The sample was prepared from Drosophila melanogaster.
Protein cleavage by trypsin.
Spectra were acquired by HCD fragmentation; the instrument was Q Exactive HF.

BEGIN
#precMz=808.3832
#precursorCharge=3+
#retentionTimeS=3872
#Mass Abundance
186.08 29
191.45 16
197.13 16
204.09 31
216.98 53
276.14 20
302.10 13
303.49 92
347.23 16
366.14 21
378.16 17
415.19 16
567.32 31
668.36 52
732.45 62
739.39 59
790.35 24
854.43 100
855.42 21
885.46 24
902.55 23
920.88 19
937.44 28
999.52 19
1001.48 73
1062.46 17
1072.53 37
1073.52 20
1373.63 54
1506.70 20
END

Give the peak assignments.
y8 (854.43); y9 (1001.48); y7 (739.39); y13 (1373.63); y6 (668.36); y10 (1072.53); y5 (567.32); b8 (937.44); b7 (790.35); b4 (415.19); y3 (347.23); int. GDE (302.10)

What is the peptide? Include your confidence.
GIEDLDFFIGDEAFDATGYSIK (very strong, 99%)

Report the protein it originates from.
Actin-related protein 3 (Arp3, P32392), residues 54 to 75.

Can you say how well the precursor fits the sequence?
Theoretical m/z 808.3812; mass error +2.5 ppm.